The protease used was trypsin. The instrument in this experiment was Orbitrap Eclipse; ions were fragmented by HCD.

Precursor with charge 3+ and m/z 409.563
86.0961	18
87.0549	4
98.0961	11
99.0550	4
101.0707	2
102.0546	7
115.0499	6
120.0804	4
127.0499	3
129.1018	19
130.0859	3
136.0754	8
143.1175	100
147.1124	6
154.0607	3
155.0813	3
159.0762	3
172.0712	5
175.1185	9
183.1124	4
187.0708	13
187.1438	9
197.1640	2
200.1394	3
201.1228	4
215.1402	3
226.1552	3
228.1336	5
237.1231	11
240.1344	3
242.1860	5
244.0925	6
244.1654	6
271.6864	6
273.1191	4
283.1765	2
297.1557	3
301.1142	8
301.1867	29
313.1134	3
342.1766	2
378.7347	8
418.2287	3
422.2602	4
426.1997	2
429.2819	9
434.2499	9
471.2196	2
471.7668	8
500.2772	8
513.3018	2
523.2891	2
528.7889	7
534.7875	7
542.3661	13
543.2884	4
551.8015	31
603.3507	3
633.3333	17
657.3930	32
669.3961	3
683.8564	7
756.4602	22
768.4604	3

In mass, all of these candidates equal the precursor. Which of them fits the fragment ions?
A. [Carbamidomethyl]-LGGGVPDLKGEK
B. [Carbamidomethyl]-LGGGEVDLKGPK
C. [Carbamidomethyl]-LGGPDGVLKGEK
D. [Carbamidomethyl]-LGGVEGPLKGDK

B ([Carbamidomethyl]-LGGGEVDLKGPK).

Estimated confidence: very likely, 85%
Matched peaks:
imm. L/I 86.0961
GG-CO internal 87.0549
imm. E 102.0546
GG internal 115.0499
y1-H2O+ 129.1018
y1-NH3+ 130.0859
a1+ 143.1175
y1+ 147.1124
GP internal 155.0813
GE-CO internal 159.0762
GGG internal 172.0712
GE internal 187.0708
a2+ 200.1394
y2-H2O+ 226.1552
b2+ 228.1336
LK internal 242.1860
GGE internal 244.0925
y2+ 244.1654
y5++ 271.6864
y3-H2O+ 283.1765
GGGE internal 301.1142
y3+ 301.1867
b4+ 342.1766
y7++ 378.7347
y4+ 429.2819
y8-H2O++ 434.2499
b5+ 471.2196
y9++ 471.7668
y10++ 500.2772
y11++ 528.7889
y5+ 542.3661
y6+ 657.3930
y7+ 756.4602